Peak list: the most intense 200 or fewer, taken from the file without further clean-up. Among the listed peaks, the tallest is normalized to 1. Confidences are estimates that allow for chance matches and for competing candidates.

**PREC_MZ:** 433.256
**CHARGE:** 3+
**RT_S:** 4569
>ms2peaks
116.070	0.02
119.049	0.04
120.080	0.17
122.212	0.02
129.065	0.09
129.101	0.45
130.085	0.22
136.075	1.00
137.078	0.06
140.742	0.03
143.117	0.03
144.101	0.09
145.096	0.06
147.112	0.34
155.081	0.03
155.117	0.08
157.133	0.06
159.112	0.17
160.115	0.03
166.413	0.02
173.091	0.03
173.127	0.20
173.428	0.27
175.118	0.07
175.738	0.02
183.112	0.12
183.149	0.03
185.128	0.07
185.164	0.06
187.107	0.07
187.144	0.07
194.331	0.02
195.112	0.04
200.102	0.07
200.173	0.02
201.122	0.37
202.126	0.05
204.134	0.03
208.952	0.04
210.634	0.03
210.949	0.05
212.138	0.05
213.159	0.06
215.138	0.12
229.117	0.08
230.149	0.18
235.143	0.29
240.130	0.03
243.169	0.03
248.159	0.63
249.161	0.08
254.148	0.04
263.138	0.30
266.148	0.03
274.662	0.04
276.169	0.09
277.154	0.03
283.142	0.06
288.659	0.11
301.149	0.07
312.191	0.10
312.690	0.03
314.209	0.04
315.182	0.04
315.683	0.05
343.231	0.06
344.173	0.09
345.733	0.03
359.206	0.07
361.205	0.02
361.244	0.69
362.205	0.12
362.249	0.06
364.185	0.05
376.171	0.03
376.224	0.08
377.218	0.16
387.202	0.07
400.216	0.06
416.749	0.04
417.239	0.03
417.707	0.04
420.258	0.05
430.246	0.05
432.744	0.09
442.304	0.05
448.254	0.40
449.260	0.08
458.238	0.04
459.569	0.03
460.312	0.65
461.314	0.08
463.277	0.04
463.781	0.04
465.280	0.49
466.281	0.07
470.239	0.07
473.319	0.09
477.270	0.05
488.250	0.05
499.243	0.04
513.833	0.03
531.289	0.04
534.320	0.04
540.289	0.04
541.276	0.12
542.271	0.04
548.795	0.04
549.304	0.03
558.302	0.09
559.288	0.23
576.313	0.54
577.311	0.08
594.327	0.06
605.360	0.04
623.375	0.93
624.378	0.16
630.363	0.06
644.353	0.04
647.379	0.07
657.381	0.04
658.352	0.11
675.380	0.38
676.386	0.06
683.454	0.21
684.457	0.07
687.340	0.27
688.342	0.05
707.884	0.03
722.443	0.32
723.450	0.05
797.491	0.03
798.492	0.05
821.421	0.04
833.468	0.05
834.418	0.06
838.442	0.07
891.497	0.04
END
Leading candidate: KFTAQVYVLTK - 0.99
Mods: none; Molecular formula: C62H100N14O16; Monoisotopic mass: 1296.7442 Da; Matched intensity: 66%; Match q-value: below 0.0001; Measured neutral mass: 1296.746 Da; Residues the ladder does not order: K1-F2
Ion assignments: 147.112 (y1); 248.159 (y2); 361.244 (y3); 460.312 (y4); 623.375 (y5); 312.191 (y5(2+)); 722.443 (y6); 276.169 (b2); 377.218 (b3); 448.254 (b4); 576.313 (b5); 288.659 (b5(2+)); 675.380 (b6); 838.442 (b7); 129.101 (y1-H2O); 130.085 (y1-NH3); 230.149 (y2-H2O); 116.070 (y2-NH3(2+)); 343.231 (y3-H2O); 442.304 (y4-H2O); 605.360 (y5-H2O); 833.468 (y7-NH3); 416.749 (y7-H2O(2+)); 417.239 (y7-NH3(2+)); 359.206 (b3-H2O); 430.246 (b4-H2O); 558.302 (b5-H2O); 559.288 (b5-NH3); 658.352 (b6-NH3); 821.421 (b7-NH3); 420.258 (a4); 145.096 (internal TA-CO); 155.081 (internal TA-H2O); 173.091 (internal TA); 185.164 (internal VL-CO); 187.144 (internal LT-CO); 200.102 (internal AQ); 213.159 (internal VL); 215.138 (internal LT); 235.143 (internal VY-CO); 263.138 (internal VY); 301.149 (internal TAQ); 314.209 (internal VLT); 362.205 (internal VYV); 376.224 (internal YVL); 400.216 (internal TAQV); 477.270 (internal YVLT); 120.080 (imm(F)); 136.075 (imm(Y)); 137.078 (imm(Y) iso1); 249.161 (y2 iso1); 312.690 (y5(2+) iso1); 362.249 (y3 iso1); 449.260 (b4 iso1); 461.314 (y4 iso1); 577.311 (b5 iso1); 624.378 (y5 iso1); 676.386 (b6 iso1); 723.450 (y6 iso1)

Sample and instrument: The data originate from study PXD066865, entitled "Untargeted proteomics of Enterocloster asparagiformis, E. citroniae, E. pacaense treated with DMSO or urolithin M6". Sample details: material: cell lysate; treatment: vehicle (DMSO); time: 4 h. Digestion enzyme: trypsin. The instrument in this experiment was Orbitrap Fusion.